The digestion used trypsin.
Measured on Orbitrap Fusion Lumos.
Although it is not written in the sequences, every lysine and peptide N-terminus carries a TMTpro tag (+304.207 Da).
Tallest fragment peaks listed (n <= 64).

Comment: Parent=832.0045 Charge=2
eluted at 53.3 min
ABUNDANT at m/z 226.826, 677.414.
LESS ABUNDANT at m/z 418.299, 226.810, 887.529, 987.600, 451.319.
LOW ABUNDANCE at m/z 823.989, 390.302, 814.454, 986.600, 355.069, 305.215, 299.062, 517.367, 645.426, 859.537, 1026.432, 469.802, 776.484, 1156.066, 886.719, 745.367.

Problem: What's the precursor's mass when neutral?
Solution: 1661.994 Da, which is the difference m/z − 1.00728 multiplied by 2.

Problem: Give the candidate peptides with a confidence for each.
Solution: IVQNQVPEK
Probability correct: 99%

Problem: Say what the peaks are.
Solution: 677.414 is y3+, 418.299 is b1+, 887.529 is b5+, 451.319 is y1+, 390.302 is a1+, 986.600 is b6+, 305.215 is cleaved tag, 517.367 is b2+, 645.426 is b3+, 859.537 is a5+, 776.484 is y4+

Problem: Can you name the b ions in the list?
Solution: b1, b2, b3, b5 and b6.

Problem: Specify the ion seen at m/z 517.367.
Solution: Peak at m/z 517.367, assigned b2+: the first 2 residues (IV), charge 1+.

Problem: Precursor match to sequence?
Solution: A theoretical m/z of 832.0054 puts the error at -1.0 ppm.